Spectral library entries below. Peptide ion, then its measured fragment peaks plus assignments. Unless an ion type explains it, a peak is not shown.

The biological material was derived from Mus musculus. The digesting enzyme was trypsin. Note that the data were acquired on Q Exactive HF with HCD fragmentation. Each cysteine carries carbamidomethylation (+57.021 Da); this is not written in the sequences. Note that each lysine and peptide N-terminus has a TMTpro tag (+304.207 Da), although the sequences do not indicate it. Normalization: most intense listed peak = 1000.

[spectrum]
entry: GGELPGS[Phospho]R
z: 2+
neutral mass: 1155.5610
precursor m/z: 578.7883
mass/charge	Relative	Ion
158.093	85	y1-NH3
175.119	223	y1
244.141	94	y2-H3PO4
305.215	108	tag ion
398.215	589	y4-H3PO4
419.258	113	b2
511.299	663	y5-H3PO4
520.305	186	a3
529.800	1000	prec-H3PO4^2
548.301	845	b3
633.390	146	a4
661.385	451	b4
P(correct): 99%

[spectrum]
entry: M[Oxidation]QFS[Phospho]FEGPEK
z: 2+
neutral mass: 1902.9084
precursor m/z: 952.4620
mass/charge	Relative	Ion
305.215	587	tag ion
451.320	1000	y1
452.250	232	b1
516.311	414	b2-CH4SO
663.380	189	b3-CH4SO
677.416	316	y3
734.438	846	y4
863.481	198	y5
1079.569	165	y7-H3PO4
P(correct): 98%

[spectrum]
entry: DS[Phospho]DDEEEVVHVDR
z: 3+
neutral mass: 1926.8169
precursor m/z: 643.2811
mass/charge	Relative	Ion
158.093	98	y1-NH3
175.119	1000	y1
209.140	221	int. VH-CO
237.135	493	int. VH
241.082	242	int. EE-H2O
245.077	88	int. DE
259.093	166	int. EE
263.641	416	y4^2
290.146	204	y2
305.215	92	tag ion
336.203	210	int. VVH
352.162	89	int. HVD
389.215	462	y3
420.242	233	b1
489.263	102	b2-H3PO4
509.247	112	y4-NH3
526.274	855	y4
604.291	414	b3-H3PO4
625.342	712	y5
719.318	737	b4-H3PO4
724.411	322	y6
817.295	212	b4
835.444	88	y7-H2O
848.361	343	b5-H3PO4
853.454	232	y7
946.338	146	b5
977.404	195	b6-H3PO4
982.497	126	y8
1075.381	75	b6
1106.446	196	b7-H3PO4
P(correct): 99%